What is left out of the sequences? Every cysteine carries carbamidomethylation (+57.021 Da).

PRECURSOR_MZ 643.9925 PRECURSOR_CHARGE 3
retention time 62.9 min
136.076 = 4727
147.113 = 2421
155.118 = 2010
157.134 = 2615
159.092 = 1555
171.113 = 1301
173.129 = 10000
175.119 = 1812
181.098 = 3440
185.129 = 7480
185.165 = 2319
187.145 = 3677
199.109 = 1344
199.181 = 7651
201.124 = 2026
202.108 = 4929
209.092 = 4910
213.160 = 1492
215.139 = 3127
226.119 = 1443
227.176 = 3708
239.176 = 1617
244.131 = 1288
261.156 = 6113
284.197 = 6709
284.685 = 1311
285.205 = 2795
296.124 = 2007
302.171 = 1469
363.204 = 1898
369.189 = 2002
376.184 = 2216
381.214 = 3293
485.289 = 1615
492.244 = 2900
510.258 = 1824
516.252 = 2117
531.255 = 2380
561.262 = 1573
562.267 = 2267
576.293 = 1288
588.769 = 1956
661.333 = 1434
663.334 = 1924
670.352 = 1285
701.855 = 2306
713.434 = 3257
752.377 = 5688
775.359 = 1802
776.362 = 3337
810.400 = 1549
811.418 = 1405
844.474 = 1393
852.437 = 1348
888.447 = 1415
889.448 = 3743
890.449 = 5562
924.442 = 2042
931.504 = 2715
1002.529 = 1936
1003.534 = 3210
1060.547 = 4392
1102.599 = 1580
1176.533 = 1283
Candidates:
  EPSITIIDHNFSSIDNK, 99%
Mods: none
Elemental formula: C84H132N22O30
Calculated monoisotopic mass: 1928.9480 Da
Mass error: +4.0 ppm
Explained intensity: 25%
Cleavages seen: 12 of 16
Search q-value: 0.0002
Source protein: Large ribosomal subunit protein uL4c (rpl4, D1J751)
Position in protein: 141-157
Assignments: 147.113 y1+, 199.109 a2+, 209.092 b2-H2O+, 244.131 y2-NH3+, 261.156 y2+, 296.124 b3-H2O+, 302.171 int. SIT, 376.184 y3+, 510.258 b5-H2O+, 531.255 y9++, 576.293 y5+, 588.769 y10++, 663.334 y6+, 701.855 y12++, 752.377 y13++, 810.400 y7+, 852.437 y15++, 924.442 y8+, 1176.533 y10+
Likely co-fragmented peptide: LIESMAPGIISR, charge 2, m/z 643.86; its peaks: 175.119 y1+, 227.176 b2+, 713.434 y7+, 844.474 y8+, 931.504 y9+, 1060.547 y10+

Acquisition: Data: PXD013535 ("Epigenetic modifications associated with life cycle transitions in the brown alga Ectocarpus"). Source organism: Ectocarpus siliculosus. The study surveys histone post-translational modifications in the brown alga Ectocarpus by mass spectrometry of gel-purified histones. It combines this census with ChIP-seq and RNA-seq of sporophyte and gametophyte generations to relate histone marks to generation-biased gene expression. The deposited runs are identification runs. Protein cleavage by trypsin. Which instrument and fragmentation? Q Exactive HF-X and HCD.